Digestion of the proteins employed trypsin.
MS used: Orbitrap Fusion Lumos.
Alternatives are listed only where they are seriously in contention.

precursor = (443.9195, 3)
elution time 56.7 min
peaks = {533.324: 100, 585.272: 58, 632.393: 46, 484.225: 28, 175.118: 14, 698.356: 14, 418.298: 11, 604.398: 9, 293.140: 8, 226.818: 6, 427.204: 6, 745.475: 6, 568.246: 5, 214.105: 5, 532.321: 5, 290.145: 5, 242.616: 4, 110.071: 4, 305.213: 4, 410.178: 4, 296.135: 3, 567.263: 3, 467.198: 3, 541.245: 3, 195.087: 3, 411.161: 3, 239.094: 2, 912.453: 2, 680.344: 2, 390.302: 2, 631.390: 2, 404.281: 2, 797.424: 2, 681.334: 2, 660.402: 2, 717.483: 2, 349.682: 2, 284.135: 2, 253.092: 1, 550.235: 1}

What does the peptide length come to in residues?
The peptide is 9 residues long.

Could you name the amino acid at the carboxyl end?
It is arginine (R).

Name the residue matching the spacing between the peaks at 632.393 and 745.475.
Gap 113.082: leucine or isoleucine (L/I), residue mass 113.084.

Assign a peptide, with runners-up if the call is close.
(+304.21)-LDVLTGHDR
Probability: 99%

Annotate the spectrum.
175.118	y1+
290.145	y2+
427.204	y3+
214.105	y3++
484.225	y4+
242.616	y4++
585.272	y5+
293.140	y5++
698.356	y6+
349.682	y6++
797.424	y7+
912.453	y8+
418.298	b1+
533.324	b2+
632.393	b3+
745.475	b4+
410.178	y3-NH3+
467.198	y4-NH3+
567.263	y5-H2O+
568.246	y5-NH3+
284.135	y5-H2O++
680.344	y6-H2O+
681.334	y6-NH3+
390.302	a1+
604.398	a3+
717.483	a4+
195.087	int. GH
253.092	int. HD
296.135	int. TGH
411.161	int. TGHD
110.071	immonium H
305.213	intact tag

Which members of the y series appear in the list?
y1, y2, y3, y4, y5, y6, y7 and y8.

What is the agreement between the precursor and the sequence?
Compared with the calculated m/z (443.9197), the error amounts to -0.5 ppm.